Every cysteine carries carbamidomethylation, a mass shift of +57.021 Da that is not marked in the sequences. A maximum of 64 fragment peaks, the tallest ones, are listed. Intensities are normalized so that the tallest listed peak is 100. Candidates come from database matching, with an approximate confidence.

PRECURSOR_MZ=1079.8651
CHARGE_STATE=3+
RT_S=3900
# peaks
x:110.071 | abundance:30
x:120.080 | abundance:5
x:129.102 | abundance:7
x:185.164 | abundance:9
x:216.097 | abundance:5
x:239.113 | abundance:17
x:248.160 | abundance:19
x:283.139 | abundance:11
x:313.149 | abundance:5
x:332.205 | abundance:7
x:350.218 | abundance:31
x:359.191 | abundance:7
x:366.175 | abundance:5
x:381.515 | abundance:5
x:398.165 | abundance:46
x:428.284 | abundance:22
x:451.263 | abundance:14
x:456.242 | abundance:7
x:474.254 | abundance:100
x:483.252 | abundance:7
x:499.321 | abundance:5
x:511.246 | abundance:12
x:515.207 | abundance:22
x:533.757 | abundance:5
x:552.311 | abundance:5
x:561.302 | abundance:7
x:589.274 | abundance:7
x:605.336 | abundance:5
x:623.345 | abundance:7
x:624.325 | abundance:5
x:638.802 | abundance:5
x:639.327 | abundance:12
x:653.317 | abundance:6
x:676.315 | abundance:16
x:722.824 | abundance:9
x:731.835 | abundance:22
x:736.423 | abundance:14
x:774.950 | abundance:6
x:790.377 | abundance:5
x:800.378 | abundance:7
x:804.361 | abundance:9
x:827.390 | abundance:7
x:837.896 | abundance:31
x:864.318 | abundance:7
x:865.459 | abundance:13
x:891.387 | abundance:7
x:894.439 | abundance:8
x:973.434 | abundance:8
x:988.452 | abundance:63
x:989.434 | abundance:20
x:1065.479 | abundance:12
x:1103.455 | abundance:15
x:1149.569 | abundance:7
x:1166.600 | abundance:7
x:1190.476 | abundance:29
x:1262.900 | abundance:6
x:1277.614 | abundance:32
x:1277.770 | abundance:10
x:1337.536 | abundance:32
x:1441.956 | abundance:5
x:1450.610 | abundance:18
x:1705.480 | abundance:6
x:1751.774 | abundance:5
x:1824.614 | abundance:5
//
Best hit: LVHTTAIEHFQPNADLLFSDPSQSDPETK
Match confidence: strong
Modified residues: none; Molecular formula: C143H217N37O49; Error: +3.4 ppm; Organism: Homo sapiens; Measured neutral mass: 3236.573 Da; Order taken from the database: L1-H3, H9-Q11, P12-D15, L17-S19, P26-E27, T28-K29
Labelled peaks: {"imm H": 110.071, "imm F": 120.080, "y1-H2O": 129.102, "a2": 185.164, "internal-SQ": 216.097, "internal-HT": 239.113, "y2": 248.160, "internal-PNA": 283.139, "internal-PSQ": 313.149, "b3-H2O": 332.205, "b3": 350.218, "y3-H2O": 359.191, "internal-PNAD": 398.165, "b4": 451.263, "y4-H2O": 456.242, "y4": 474.254, "internal-PNADL": 511.246, "internal-PSQSD": 515.207, "b5": 552.311, "y5": 589.274, "b6-H2O": 605.336, "b6": 623.345, "b11²⁺": 639.327, "y6": 676.315, "b7": 736.423, "y7": 804.361, "b15²⁺": 837.896, "b8": 865.459, "y8": 891.387, "b16²⁺": 894.439, "y9": 988.452, "y10": 1103.455}

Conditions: Sample organism: Homo sapiens. Recorded for this sample: clinical group: histologically normal; time: adult; material: CD8+ T cells; extract: basic reversed-phase peptide fractionation; method: basic reversed-phase fractionation, LTQ Orbitrap Elite; fraction: 24. enzyme=trypsin. The data were collected using HCD fragmentation.